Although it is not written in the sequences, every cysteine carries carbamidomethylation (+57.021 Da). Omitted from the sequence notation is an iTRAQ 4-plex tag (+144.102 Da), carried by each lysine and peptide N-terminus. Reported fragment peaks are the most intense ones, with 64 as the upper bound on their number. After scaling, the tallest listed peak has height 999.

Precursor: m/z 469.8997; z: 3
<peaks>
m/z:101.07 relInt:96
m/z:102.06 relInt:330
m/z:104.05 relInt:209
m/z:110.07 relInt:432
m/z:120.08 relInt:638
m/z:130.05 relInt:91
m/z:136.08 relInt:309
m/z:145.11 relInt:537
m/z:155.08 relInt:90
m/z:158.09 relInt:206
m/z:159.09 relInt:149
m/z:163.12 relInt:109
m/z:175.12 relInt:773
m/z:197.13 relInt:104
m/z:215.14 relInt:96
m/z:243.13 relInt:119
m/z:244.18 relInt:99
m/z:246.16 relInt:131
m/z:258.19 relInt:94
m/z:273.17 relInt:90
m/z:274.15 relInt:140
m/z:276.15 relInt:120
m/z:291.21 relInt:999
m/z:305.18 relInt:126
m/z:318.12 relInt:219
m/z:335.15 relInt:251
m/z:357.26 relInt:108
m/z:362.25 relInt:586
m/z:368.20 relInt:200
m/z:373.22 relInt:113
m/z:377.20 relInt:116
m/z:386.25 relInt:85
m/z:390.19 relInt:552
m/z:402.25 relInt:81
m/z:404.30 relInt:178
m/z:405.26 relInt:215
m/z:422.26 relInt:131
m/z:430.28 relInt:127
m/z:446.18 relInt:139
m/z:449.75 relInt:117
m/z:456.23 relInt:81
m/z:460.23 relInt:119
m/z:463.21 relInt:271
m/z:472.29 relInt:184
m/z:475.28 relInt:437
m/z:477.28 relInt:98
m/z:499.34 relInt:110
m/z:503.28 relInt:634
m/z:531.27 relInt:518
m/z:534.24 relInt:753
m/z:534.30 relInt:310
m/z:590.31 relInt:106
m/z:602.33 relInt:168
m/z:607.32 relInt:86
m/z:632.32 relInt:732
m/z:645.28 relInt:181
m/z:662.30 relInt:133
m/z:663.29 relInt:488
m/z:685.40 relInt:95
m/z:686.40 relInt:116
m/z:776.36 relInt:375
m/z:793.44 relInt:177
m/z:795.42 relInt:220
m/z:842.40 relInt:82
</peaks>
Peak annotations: y1 (175.12), y2 (335.15), y3 (463.21), y4 (534.24), y5 (663.29), b1 (276.15), b2 (390.19), b3 (503.28), b4 (632.32), y1-NH3 (158.09), y2-NH3 (318.12), y3-NH3 (446.18), y5-H2O (645.28), a3 (475.28), internal LE-CO (215.14), internal LE (243.13), Q immonium (101.07), E immonium (102.06), M immonium (104.05), cleaved tag (145.11)
Leading candidate: MNLELEAQCR, probability 0.99
Modifications: only the fixed ones; Calculated mass: 1406.6768 Da; Precursor mass error: +0.3 ppm; Matched intensity: 45%; Order not shown by the fragments: none

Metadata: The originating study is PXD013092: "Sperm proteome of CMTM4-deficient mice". Sample organism: Mus musculus. Conditions of this sample: material: sperm; itraq mix: Cmtm4 knockout and wild type. For digestion, trypsin was used. Instrument: Q Exactive.